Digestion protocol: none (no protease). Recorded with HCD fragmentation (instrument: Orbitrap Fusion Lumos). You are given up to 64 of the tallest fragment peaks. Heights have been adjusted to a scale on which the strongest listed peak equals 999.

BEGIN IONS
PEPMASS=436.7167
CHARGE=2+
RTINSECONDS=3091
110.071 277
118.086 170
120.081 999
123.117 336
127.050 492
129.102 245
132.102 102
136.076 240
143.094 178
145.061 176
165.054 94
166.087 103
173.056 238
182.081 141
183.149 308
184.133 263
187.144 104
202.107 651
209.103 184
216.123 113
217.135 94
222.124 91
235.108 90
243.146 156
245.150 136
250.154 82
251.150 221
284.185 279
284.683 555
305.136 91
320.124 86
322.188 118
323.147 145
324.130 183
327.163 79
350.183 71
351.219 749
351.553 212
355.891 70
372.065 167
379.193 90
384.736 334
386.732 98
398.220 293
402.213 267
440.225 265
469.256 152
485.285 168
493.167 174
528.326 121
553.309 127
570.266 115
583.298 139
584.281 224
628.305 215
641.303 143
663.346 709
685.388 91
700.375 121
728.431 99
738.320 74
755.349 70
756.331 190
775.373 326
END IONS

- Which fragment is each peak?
  118.086: y1
440.225: y4
553.309: y5
700.375: y6
173.056: b2
320.124: b3
570.266: b5
641.303: b6
755.349: b7
738.320: b7-NH3
145.061: a2
322.188: int(IHA)
323.147: int(HAN)
398.220: int(FIH)
469.256: int(FIHA)
110.071: Imm-H
120.081: Imm-F

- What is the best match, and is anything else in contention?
  GDFIHANV [near certain, 99%]

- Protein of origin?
  N(6)-adenosine-methyltransferase non-catalytic subunit METTL14 (METTL14, Q9HCE5), residues 302 to 309.